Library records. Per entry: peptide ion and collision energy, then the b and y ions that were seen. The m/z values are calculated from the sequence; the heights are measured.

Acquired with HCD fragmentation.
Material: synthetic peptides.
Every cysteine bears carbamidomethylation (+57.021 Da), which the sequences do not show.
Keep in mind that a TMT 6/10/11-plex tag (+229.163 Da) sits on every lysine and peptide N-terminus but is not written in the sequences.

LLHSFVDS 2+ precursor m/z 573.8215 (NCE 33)
  221.077 6 y2
  320.145 4 y3
  340.718 100 b4^2+
  343.254 8 b1
  414.252 62 b5^2+
  456.338 18 b2
  463.787 30 b6^2+
  521.300 60 b7^2+
  593.397 23 b3
  680.429 18 b4
  827.498 10 b5
  926.566 3 b6

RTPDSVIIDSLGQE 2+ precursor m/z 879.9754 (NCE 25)
  276.119 9 y2
  333.140 10 y3
  386.271 4 b1
  446.225 5 y4
  487.319 3 b2
  499.795 5 b7^2+
  533.257 14 y5
  556.337 10 b8^2+
  613.851 100 b9^2+
  648.284 4 y6
  657.367 22 b10^2+
  699.399 26 b4
  713.909 29 b11^2+
  742.420 19 b12^2+
  761.368 6 y7
  786.431 2 b5
  806.449 60 b13^2+
  874.452 3 y8
  885.499 6 b6
  998.583 7 b7
  1060.552 4 y10
  1111.667 6 b8
  1226.694 9 b9
  1272.632 1 y12
  1313.726 2 b10
  1426.810 3 b11
  1483.832 2 b12

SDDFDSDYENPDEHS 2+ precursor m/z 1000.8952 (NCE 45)
  243.109 45 y2
  317.202 15 b1
  372.151 6 y3
  432.229 42 b2
  487.178 3 y4
  547.256 100 b3
  584.231 5 y5
  694.325 15 b4
  809.352 49 b5
  896.383 5 b6
  1011.410 59 b7
  1174.474 4 b8
  1303.516 2 b9